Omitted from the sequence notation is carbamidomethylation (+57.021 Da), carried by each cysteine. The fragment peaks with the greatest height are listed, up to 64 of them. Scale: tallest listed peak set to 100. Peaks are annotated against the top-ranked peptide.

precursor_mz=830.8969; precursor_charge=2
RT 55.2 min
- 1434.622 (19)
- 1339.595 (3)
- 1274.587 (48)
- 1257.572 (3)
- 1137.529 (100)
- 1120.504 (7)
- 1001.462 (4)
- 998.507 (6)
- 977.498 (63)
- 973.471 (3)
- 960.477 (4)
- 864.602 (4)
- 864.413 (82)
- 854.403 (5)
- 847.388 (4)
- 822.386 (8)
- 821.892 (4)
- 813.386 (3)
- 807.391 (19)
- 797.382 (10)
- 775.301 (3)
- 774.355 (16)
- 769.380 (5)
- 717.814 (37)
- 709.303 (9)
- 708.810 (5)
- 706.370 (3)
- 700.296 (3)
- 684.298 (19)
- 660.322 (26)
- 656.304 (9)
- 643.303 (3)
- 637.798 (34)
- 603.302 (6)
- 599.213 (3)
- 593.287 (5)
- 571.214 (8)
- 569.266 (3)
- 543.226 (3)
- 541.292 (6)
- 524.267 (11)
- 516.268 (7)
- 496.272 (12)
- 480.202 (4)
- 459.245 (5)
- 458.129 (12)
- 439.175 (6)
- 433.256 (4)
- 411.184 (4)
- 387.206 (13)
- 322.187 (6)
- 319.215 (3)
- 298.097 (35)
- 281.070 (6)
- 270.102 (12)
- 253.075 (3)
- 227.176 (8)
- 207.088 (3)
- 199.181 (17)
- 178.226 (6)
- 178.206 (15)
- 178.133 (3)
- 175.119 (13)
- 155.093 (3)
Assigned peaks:
175.119 → y1+
322.187 → y2+
459.245 → y3+
516.268 → y4+
603.302 → y5+
660.322 → y6+
807.391 → y7+
864.413 → y8+
977.498 → y9+
1137.529 → y10+
569.266 → y10++
1274.587 → y11+
637.798 → y11++
1434.622 → y12+
717.814 → y12++
774.355 → y13++
227.176 → b2+
387.206 → b3+
524.267 → b4+
684.298 → b5+
797.382 → b6+
854.403 → b7+
1339.595 → b12+
643.303 → y6-NH3+
847.388 → y8-NH3+
960.477 → y9-NH3+
1120.504 → y10-NH3+
1257.572 → y11-NH3+
708.810 → y12-H2O++
709.303 → y12-NH3++
199.181 → a2+
496.272 → a4+
656.304 → a5+
821.892 → prec-H2O++
822.386 → prec-NH3++
270.102 → CH-CO internal
298.097 → CH internal
411.184 → LCH internal
458.129 → CHC internal
571.214 → LCHC internal
Best match: LLCHCLGFGSGHFR
Chance of being right: 99%
Matched intensity: 87%
Bonds covered: 13 of 13
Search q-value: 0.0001
Order taken from the database: none

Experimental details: The sample originates from Macaca mulatta. High Select depletion of abundant plasma proteins, detergent-cocktail extraction, precipitation and on-pellet trypsin digestion (SEPOD); nano-LC on 65 cm CSH C18 column, 180 min gradient, Orbitrap Fusion Lumos DDA, 240k MS1, HCD MS2 in Orbitrap. The sample: material: depleted plasma; health: cortical injury of primary motor cortex; time: 14 days after injury (before second infusion). Digestion enzyme: trypsin. Setup: Orbitrap Fusion Lumos, HCD.